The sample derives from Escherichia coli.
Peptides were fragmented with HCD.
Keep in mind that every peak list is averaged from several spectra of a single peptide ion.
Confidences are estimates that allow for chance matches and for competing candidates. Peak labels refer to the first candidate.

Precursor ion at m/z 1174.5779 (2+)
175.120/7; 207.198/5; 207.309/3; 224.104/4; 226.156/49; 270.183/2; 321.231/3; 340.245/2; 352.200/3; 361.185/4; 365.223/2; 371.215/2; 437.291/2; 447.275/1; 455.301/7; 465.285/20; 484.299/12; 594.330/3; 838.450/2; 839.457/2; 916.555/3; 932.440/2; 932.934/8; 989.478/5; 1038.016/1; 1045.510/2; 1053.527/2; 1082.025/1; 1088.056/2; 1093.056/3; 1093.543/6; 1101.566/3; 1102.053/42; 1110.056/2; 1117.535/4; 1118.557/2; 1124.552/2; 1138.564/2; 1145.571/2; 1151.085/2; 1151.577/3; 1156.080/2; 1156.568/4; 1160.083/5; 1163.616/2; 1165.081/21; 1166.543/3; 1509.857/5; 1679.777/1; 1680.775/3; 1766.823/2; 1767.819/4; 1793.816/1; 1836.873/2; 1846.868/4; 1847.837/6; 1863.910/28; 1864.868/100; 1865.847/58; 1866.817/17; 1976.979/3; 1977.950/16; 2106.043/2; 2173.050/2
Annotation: 175.120 (y(1) +R) | 361.185 (y(3) +GE) | 1865.847 (y(19)) | 1847.837 (y(19)-H2O) | 1045.510 (y(21)-NH3^2) | 1093.543 (y(22)-H2O^2) | 224.104 (b(3)-H2O) | 352.200 (b(4)-H2O) | 465.285 (b(5)-H2O)
Potential peptides:
#1 GSPKLPSCGFSAQAVQALAACGER | 60%
#2 something else | 40%